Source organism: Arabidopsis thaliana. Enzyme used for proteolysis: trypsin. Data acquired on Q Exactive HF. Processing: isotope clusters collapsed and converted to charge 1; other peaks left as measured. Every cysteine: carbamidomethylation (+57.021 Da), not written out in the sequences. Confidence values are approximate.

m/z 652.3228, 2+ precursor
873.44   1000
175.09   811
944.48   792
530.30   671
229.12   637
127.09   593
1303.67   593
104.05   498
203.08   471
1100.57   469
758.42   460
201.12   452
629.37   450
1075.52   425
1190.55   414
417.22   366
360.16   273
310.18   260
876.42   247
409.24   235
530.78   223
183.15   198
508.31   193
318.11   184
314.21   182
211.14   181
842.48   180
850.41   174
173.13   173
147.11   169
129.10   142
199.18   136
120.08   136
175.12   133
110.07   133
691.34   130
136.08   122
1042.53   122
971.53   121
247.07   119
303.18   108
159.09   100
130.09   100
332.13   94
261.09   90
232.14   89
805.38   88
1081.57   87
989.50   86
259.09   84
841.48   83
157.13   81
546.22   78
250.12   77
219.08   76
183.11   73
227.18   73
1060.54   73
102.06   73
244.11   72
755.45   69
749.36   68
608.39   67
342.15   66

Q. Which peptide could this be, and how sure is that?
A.
1. IDMADEVINAGR, probability 0.90

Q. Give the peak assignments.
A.
175.12,y1
232.14,y2
303.18,y3
417.22,y4
530.30,y5
629.37,y6
758.42,y7
873.44,y8
944.48,y9
1075.52,y10
1190.55,y11
229.12,b2
360.16,b3
546.22,b5
342.15,b3-H2O
201.12,a2
175.09,int MA-CO
203.08,int MA
219.08,int DM-CO
247.07,int DM
318.11,int DMA
102.06,immonium E
104.05,immonium M